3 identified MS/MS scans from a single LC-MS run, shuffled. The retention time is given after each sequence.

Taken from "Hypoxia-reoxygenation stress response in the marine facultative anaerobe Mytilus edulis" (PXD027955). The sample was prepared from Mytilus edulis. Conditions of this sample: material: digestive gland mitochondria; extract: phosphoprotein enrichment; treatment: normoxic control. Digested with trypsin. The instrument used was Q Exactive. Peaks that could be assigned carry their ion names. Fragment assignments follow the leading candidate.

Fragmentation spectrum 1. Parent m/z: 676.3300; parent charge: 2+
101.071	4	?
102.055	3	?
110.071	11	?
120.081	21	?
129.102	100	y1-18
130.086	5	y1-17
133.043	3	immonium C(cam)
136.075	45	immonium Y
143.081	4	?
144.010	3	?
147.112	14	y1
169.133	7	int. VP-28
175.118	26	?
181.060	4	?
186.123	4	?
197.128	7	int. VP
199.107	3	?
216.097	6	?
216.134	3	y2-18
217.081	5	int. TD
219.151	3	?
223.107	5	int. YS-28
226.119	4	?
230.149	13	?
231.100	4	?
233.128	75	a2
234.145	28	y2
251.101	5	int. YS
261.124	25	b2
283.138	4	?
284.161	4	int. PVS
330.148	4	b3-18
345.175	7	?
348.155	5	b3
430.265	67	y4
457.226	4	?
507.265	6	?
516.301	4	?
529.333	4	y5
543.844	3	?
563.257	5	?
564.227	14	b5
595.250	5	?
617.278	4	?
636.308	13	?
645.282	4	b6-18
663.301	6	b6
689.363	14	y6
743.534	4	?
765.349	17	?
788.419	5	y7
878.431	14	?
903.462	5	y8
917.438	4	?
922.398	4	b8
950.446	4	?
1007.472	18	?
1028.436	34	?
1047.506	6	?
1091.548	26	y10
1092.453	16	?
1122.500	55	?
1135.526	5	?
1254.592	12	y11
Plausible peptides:
1) PYSTDVC[Carbamidomethyl]VPVSK [0.99]
RT (min): 61.3

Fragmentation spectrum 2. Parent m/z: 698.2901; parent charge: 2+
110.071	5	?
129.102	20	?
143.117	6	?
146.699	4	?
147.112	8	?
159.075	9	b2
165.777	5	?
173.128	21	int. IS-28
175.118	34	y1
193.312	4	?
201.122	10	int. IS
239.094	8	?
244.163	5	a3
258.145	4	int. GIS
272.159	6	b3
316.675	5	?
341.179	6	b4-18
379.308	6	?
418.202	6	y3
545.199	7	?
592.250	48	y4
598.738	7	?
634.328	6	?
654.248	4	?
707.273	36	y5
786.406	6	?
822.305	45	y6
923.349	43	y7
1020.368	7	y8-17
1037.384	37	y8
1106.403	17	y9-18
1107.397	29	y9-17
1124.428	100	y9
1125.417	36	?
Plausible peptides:
1) TGISNTDDC[Propionamide]QDR [0.90]
RT (min): 25.3

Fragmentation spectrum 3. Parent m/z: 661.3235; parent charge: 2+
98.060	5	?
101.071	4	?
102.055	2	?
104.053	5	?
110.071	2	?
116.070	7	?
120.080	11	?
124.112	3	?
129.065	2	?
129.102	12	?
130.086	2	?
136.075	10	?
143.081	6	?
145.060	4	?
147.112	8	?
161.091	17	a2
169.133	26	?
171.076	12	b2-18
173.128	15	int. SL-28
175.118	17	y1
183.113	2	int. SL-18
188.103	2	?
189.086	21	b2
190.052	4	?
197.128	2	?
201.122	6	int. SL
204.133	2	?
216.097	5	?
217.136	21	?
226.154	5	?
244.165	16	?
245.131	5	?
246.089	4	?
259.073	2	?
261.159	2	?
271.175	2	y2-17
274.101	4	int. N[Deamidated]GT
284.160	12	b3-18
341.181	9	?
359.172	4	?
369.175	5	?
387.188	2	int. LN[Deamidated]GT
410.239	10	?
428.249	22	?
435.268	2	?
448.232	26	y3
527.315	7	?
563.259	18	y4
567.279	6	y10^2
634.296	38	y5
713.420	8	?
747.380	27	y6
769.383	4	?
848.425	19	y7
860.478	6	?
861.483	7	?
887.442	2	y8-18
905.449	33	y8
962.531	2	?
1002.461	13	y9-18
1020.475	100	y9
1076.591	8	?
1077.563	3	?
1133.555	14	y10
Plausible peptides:
1) TSLN[Deamidated]GTLADC[Carbamidomethyl]IR [0.99]
RT (min): 80.5